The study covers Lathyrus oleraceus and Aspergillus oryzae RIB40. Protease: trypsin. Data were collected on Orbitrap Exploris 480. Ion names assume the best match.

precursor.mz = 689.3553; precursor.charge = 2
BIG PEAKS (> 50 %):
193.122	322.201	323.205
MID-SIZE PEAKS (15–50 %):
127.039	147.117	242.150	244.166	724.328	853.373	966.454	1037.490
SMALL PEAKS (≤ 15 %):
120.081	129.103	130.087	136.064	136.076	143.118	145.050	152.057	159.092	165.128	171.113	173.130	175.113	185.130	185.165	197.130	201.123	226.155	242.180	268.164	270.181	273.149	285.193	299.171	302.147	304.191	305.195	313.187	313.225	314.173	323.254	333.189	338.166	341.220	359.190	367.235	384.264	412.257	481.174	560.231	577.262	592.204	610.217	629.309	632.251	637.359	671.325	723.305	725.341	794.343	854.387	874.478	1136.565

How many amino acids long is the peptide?
Length: 12 residues.

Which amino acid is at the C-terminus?
Lysine, i.e. K.

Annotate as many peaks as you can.
y2 244.166 | y3 359.190 | y4 577.262 | y5 724.328 | y6 853.373 | y7 966.454 | y8 1037.490 | y9 1136.565 | b3 242.150 | b4 341.220 | b5 412.257 | y1-H2O 129.103 | y1-NH3 130.087 | y2-H2O 226.155 | y4-NH3 560.231 | b4-H2O 323.205 | a4 313.225 | GL-CO internal 143.118 | GL internal 171.113 | AL internal 185.130 | GLV internal 270.181 | ALE internal 314.173 | FW(diox)D internal 481.174 | EFW(diox)D internal 610.217 | immonium F 120.081 | immonium W 159.092

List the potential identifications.
AGLVALEFW(diox)DPK
Assignment confidence: 90%

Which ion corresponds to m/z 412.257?
That peak, m/z 412.257, is b5: the first 5 residues (AGLVA), charge 1+.

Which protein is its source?
Dipeptidyl peptidase 3 (AO090023000980, Q2UG48, Aspergillus oryzae), residues 556 to 567.

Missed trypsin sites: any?
Count: 0.

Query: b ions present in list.
b3, b4 and b5.